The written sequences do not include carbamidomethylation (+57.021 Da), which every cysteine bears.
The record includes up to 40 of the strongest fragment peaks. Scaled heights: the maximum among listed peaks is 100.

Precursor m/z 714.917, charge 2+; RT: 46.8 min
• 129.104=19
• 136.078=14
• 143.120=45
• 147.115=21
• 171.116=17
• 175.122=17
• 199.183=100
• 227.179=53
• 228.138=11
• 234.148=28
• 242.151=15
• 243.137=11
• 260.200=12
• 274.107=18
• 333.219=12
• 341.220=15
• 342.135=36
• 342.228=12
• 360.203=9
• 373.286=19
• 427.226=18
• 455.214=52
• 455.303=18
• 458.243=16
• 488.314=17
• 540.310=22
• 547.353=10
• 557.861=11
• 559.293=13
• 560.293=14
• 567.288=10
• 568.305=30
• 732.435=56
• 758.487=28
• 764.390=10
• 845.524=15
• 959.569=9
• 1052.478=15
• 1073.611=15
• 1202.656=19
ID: LLENNIGQTLVSK (prob. 0.99)
PTMs: none; Molecular formula: C62H109N17O21; Backbone bonds with an ion: 9 of 12; Protein match: LysR family transcriptional regulator (CNY62_05625, A0A1D2KJQ2); Taxon: Brochothrix thermosphacta; Measured neutral mass: 1427.819 Da
Fragment matches: 129.104 is y1-H2O; 147.115 is y1; 199.183 is a2; 227.179 is b2; 234.148 is y2; 333.219 is y3; 547.353 is y5; 567.288 is b5-NH3; 732.435 is y7; 845.524 is y8; 959.569 is y9; 1073.611 is y10; 1202.656 is y11

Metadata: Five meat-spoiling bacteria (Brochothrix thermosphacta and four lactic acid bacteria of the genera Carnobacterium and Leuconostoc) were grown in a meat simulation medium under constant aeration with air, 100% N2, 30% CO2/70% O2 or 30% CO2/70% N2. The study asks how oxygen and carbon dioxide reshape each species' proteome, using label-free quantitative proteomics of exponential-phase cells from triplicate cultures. Digestion protease: trypsin. The measurements used Q Exactive HF-X as the mass spectrometer and HCD for fragmentation.